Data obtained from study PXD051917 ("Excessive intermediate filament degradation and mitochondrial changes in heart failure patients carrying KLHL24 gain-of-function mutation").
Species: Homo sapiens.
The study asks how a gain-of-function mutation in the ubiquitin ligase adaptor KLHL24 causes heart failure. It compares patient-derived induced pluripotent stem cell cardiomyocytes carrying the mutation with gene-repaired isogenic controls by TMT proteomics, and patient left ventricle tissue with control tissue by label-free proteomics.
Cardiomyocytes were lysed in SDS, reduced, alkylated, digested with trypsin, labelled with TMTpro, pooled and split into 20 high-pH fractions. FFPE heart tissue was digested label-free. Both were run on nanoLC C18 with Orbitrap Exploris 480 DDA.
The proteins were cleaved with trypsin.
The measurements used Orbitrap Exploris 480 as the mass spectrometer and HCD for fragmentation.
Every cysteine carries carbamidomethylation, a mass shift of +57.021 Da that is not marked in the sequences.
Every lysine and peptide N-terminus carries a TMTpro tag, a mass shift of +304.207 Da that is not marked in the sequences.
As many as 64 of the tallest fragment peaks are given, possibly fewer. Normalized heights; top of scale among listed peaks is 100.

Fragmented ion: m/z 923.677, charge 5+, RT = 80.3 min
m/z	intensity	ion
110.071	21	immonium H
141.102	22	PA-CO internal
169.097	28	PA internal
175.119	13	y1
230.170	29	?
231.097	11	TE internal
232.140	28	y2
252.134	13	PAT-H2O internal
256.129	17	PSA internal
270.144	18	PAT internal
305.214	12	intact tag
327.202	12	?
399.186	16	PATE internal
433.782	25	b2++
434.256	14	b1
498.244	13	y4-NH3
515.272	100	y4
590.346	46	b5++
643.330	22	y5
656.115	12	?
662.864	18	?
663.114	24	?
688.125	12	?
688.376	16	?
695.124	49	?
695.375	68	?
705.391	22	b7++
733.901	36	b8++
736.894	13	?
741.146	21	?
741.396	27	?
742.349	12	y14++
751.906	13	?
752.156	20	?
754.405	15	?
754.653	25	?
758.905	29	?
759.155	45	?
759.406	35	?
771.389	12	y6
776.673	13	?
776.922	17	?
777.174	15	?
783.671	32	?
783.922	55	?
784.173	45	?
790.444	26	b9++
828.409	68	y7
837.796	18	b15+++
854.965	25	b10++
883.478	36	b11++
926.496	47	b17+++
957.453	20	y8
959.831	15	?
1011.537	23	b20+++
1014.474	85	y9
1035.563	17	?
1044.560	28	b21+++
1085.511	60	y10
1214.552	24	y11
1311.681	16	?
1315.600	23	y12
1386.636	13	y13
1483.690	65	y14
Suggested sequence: EKPTDTEGLEGSPEKHEPSAVPATEAGEGQQPWGR
Estimated confidence: 99%
Could also be: -
PTMs: only the fixed ones | Molecular formula: C181[13C]21H316N48[15N]6O68 | Theoretical neutral mass: 4613.3456 Da | Cleavages seen: 24 of 34 | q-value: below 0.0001 | Protein's organism: Homo sapiens